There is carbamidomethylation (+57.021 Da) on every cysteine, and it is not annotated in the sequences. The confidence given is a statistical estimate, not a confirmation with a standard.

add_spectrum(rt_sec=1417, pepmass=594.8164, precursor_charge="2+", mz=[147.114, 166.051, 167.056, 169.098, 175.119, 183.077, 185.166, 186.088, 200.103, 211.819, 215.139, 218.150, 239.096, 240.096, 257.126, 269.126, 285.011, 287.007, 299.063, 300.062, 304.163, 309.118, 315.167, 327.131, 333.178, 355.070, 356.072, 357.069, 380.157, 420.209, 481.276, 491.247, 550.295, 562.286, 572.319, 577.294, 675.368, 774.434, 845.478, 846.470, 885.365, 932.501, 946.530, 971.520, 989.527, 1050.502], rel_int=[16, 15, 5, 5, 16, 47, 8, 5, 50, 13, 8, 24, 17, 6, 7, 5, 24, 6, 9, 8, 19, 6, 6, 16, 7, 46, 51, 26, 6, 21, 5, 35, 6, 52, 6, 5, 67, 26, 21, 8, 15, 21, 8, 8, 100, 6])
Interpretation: AQGSAVLAASDAK
Match confidence: very high, 99%
Modified residues: none
Formula: C49H85N15O19
Bond coverage: 11 of 12
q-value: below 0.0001
From protein: ABC transporter, ATP-binding protein (BruAb1_1738, Q57BC8)
Organism: Brucella abortus
Precursor neutral mass: 1187.618 Da
Matched peaks: {"147.114": "y1", "183.077": "b2-NH3", "186.088": "int(QG)", "200.103": "b2", "218.150": "y2", "240.096": "b3-NH3", "257.126": "b3", "315.167": "y3-H2O", "327.131": "b4-NH3", "333.178": "y3", "420.209": "y4", "491.247": "y5", "550.295": "y12-H2O 2+", "562.286": "y6", "675.368": "y7", "774.434": "y8", "845.478": "y9", "932.501": "y10", "971.520": "y11-H2O", "989.527": "y11"}

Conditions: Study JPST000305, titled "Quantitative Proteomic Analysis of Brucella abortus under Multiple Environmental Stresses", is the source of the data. Origin (species): Brucella abortus. Sample conditions: strain: 104-M; material: cells. The digest was prepared with trypsin. Instrument | Q Exactive.